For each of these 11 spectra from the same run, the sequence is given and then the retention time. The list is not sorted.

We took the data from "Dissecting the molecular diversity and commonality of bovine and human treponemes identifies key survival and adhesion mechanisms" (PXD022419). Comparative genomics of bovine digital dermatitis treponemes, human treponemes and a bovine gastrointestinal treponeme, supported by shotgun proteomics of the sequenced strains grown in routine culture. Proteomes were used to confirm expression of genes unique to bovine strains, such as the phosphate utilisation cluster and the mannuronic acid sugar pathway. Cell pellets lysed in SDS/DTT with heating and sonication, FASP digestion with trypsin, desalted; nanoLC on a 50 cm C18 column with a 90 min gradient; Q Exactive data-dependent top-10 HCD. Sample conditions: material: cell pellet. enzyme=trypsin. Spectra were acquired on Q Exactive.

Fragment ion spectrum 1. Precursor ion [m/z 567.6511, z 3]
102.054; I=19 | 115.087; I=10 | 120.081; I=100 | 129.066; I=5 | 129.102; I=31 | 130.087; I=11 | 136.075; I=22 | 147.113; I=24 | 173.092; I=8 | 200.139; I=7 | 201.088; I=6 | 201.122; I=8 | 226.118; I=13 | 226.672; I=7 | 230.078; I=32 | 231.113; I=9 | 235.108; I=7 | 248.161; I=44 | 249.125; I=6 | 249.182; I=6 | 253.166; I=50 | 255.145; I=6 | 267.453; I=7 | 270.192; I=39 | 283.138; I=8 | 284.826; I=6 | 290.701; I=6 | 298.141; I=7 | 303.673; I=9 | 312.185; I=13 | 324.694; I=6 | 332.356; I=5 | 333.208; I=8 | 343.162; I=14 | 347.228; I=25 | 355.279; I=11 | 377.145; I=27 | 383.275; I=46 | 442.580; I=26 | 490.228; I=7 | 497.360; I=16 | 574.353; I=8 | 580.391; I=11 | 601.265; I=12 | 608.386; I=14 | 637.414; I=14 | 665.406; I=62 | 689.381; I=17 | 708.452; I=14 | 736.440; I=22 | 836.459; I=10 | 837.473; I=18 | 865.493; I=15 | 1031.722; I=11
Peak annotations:
immonium E 102.054
immonium F 120.081
int. GA 129.066
y1-H2O 129.102
y1-NH3 130.087
y1 147.113
int. AE-CO 173.092
int. AE 201.088
int. VT 201.122
int. PQ 226.118
int. DN 230.078
y2 248.161
b2-NH3 253.166
b2 270.192
int. PQG 283.138
b6-NH3^2 324.694
b6^2 333.208
int. DNI 343.162
y3 347.228
a3 355.279
int. FDN 377.145
b3 383.275
int. FDNI 490.228
y5 574.353
a5 580.391
b5 608.386
a6 637.414
b6 665.406
y6 689.381
a7 708.452
b7 736.440
y7 836.459
b8 865.493
Possible peptides:
1. IRIPQGAEFDNIVTK [99%]
tR = 50.8 min

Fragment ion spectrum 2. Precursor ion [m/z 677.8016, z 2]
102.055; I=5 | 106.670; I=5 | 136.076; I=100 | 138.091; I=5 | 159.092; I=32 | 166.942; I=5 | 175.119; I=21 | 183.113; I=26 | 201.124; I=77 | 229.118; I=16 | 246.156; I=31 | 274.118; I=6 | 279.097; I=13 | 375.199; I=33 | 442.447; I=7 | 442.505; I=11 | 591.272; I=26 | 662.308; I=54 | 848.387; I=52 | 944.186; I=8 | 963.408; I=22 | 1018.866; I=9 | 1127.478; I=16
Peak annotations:
a1 102.055
immonium Y 136.076
immonium W 159.092
y1 175.119
a2 201.124
b2 229.118
y2 246.156
int. YD 279.097
y3 375.199
y5 591.272
y6 662.308
y7 848.387
y8 963.408
Possible peptides:
1. EVYDWATDEAR [99%]
tR = 46.9 min

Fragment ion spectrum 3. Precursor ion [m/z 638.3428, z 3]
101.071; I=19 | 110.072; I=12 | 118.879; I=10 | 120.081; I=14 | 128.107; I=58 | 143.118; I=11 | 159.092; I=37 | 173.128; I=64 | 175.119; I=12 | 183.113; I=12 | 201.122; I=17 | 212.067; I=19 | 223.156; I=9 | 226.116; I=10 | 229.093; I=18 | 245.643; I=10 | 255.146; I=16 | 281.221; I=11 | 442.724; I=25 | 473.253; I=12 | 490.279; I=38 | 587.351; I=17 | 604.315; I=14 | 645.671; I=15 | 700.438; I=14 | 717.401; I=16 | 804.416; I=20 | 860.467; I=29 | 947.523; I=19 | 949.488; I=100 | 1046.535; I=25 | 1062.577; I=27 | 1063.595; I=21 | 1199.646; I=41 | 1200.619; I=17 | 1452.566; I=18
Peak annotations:
immonium Q 101.071
immonium H 110.072
immonium F 120.081
a2 173.128
y1 175.119
b2-H2O 183.113
b2 201.122
y4^2 245.643
y4-NH3 473.253
y4 490.279
y5 604.315
y6 717.401
y14-H2O^2 804.416
y8 949.488
y9 1062.577
y10 1199.646
Possible peptides:
1. VTSGLQQHITMLNPAFR [99%]
tR = 52.8 min

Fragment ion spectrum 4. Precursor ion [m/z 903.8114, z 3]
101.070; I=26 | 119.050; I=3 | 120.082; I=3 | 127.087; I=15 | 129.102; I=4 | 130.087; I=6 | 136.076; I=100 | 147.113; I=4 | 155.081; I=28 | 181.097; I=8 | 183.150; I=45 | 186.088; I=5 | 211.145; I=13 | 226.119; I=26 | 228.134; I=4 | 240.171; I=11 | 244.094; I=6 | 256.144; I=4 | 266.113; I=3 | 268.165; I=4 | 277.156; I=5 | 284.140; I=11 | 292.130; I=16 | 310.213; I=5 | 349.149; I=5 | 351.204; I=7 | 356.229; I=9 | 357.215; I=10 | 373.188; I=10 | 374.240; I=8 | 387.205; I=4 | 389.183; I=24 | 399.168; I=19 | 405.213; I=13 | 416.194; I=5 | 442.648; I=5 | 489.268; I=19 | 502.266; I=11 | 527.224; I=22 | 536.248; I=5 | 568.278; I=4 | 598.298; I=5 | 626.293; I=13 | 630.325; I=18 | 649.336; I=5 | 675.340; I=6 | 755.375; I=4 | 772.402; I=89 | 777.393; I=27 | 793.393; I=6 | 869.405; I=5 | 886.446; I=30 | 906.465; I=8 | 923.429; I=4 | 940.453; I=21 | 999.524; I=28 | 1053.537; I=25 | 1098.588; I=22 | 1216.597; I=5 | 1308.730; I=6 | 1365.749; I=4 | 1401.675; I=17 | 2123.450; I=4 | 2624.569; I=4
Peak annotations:
immonium Q 101.070
immonium F 120.082
int. GP-CO 127.087
y1-H2O 129.102
y1-NH3 130.087
immonium Y 136.076
y1 147.113
int. GP 155.081
int. PI-CO 183.150
int. QG 186.088
int. PI 211.145
int. PQ 226.119
int. LN 228.134
int. DQ 244.094
int. PW-CO 256.144
int. GPI 268.165
int. YL 277.156
int. PW 284.140
int. QY 292.130
int. PIV 310.213
int. YQG 349.149
y3-H2O 356.229
y3-NH3 357.215
b3 373.188
y3 374.240
int. PQY 389.183
int. PWD 399.168
int. QYL 405.213
y4 489.268
int. PQYL 502.266
int. PWDQ 527.224
b4 536.248
int. YLQY 568.278
int. PWDQV 626.293
int. PQYLQ 630.325
b5 649.336
y5 675.340
y6-NH3 755.375
y6 772.402
b6 777.393
y7-NH3 869.405
y7 886.446
b7-NH3 923.429
b7 940.453
y8 999.524
b8 1053.537
y9 1098.588
b9 1216.597
y11 1308.730
y12 1365.749
b11 1401.675
Possible peptides:
1. FPQYLQYLYQGPIVLNPWDQVK [99%]
tR = 85.3 min

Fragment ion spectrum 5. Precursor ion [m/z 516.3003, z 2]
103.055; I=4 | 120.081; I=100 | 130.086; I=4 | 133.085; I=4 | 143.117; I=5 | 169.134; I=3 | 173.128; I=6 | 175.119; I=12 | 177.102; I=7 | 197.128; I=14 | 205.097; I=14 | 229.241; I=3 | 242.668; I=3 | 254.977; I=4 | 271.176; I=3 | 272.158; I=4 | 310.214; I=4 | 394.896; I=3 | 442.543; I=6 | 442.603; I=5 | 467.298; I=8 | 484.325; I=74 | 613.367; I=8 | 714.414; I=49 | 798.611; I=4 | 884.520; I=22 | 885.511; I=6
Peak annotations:
immonium F 120.081
int. PV-CO 169.134
y1 175.119
a2 177.102
int. PV 197.128
b2 205.097
y4^2 242.668
y2-NH3 271.176
int. GLT 272.158
int. PVI 310.214
y4-NH3 467.298
y4 484.325
y5 613.367
y6 714.414
y8 884.520
Possible peptides:
1. FGLTEPVIR [99%]
tR = 50.6 min

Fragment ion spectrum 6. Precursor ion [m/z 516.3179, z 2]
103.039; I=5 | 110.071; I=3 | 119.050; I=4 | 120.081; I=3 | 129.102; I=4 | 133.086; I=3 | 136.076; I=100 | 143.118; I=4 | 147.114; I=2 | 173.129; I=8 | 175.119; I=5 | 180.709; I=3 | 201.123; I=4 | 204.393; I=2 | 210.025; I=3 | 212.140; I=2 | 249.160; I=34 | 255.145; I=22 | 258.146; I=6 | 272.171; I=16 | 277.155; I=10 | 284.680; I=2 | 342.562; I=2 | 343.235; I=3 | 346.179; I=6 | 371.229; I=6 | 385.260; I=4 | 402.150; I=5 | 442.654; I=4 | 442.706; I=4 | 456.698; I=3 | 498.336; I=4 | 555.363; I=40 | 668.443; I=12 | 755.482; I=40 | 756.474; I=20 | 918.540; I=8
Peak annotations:
immonium Y 136.076
int. SL-CO 173.129
y1 175.119
int. SL 201.123
a2 249.160
y2-NH3 255.145
int. SLG 258.146
y2 272.171
b2 277.155
b3-H2O 346.179
int. SLGI 371.229
y3 385.260
y4 498.336
y5 555.363
y6 668.443
y7 755.482
y8 918.540
Possible peptides:
1. LYSLGIIPR [99%]
tR = 56.1 min

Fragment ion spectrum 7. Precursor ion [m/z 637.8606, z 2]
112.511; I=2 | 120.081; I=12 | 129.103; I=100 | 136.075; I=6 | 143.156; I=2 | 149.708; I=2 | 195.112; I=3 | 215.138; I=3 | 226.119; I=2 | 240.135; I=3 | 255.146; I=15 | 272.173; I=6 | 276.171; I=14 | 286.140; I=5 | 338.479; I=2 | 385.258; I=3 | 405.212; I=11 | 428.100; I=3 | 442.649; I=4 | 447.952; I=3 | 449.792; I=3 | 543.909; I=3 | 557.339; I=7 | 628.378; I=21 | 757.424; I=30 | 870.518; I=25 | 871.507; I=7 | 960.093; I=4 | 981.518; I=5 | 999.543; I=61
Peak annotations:
immonium F 120.081
int. TL 215.138
y2-NH3 255.146
y2 272.173
b2 276.171
y3 385.258
b3 405.212
y5 557.339
y6 628.378
y7 757.424
y8 870.518
y9-H2O 981.518
y9 999.543
Possible peptides:
1. FKEIEAATLPR [99%]
tR = 38.7 min

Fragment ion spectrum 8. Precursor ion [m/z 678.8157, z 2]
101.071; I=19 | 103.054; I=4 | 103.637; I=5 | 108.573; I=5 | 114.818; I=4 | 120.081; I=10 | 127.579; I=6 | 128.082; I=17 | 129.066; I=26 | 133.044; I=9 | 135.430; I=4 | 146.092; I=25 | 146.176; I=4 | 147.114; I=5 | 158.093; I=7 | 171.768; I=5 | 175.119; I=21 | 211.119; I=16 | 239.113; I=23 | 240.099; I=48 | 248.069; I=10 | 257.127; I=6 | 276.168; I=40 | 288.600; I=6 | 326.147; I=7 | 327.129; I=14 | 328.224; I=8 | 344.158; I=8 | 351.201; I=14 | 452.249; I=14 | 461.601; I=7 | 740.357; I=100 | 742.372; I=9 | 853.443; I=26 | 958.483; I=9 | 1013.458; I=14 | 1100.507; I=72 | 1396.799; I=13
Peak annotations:
a1 101.071
immonium F 120.081
immonium C(cam) 133.044
y1-NH3 158.093
y1 175.119
b2-H2O 239.113
b2-NH3 240.099
int. SC(cam) 248.069
b2 257.127
y2 276.168
b3-H2O 326.147
b3-NH3 327.129
b3 344.158
y6 740.357
y7 853.443
y9 1100.507
Possible peptides:
1. QQSC(cam)ISTFETR [99%]
tR = 35.8 min

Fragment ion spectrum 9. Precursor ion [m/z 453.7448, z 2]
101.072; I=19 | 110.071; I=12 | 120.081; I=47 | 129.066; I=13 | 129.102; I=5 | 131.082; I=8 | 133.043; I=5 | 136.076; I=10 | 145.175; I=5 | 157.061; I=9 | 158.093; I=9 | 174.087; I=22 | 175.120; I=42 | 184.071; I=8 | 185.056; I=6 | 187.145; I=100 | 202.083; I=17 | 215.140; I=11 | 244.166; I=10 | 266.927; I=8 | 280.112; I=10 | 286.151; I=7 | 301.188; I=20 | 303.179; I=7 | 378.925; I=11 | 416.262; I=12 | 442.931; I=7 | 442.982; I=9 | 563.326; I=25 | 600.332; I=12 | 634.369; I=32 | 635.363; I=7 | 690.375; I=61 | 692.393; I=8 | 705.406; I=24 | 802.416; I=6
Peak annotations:
immonium Q 101.072
immonium F 120.081
y1-NH3 158.093
a2 174.087
y1 175.120
b2-H2O 184.071
b2-NH3 185.056
b2 202.083
y2-NH3 286.151
y2 303.179
y3 416.262
y4 563.326
y5 634.369
y6 705.406
Possible peptides:
1. NSAAFLQR [99%]
tR = 32.0 min

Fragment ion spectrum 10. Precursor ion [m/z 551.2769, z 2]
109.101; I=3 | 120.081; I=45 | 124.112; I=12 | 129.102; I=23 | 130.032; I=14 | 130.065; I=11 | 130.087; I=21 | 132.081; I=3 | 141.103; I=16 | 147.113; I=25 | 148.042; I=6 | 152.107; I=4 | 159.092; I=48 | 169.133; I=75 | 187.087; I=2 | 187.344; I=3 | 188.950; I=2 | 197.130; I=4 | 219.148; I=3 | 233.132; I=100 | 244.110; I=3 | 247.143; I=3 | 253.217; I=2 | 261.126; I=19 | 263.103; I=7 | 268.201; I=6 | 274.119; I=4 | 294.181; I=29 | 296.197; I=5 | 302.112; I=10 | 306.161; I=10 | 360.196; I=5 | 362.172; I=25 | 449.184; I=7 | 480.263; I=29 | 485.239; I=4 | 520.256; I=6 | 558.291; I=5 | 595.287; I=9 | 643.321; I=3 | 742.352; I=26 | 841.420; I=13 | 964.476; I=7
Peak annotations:
immonium F 120.081
y1-H2O 129.102
y1-NH3 130.087
y1 147.113
immonium W 159.092
b2-CH4SO 197.130
int. VF-CO 219.148
a2 233.132
int. VF 247.143
b2 261.126
int. FD 263.103
int. DW-CO 274.119
y2 294.181
b3-CH4SO 296.197
int. DW 302.112
b3 360.196
int. VFD 362.172
int. FDW 449.184
y3 480.263
b5-CH4SO 558.291
y4 595.287
y5 742.352
y6 841.420
Possible peptides:
1. M(ox)IVFDWFK [99%]
tR = 69.8 min

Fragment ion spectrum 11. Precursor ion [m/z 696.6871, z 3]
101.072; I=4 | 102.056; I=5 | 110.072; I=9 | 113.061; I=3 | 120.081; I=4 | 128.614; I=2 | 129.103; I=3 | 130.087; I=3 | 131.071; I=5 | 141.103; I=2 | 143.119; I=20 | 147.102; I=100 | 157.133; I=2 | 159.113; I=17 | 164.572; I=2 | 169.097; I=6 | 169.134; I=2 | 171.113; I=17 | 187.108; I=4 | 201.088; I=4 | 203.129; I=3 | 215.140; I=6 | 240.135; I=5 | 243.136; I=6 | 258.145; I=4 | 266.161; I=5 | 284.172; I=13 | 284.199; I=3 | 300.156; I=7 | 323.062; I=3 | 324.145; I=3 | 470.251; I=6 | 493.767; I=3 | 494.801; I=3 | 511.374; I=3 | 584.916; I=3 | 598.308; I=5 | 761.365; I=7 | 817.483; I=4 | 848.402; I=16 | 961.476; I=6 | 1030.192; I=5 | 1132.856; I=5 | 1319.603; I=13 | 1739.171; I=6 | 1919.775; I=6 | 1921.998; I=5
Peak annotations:
immonium Q 101.072
immonium E 102.056
immonium H 110.072
y1-H2O 129.103
y1-NH3 130.087
a2 143.119
b2 171.113
int. AVS-H2O 240.135
int. AVS 258.145
y2-H2O 266.161
y2 284.172
b3 284.199
int. GIE 300.156
y3 470.251
y4 598.308
y5 761.365
y6 848.402
y7 961.476
y11 1319.603
Possible peptides:
1. LGIEAVSVDGGELSYQWHK [99%]
tR = 58.4 min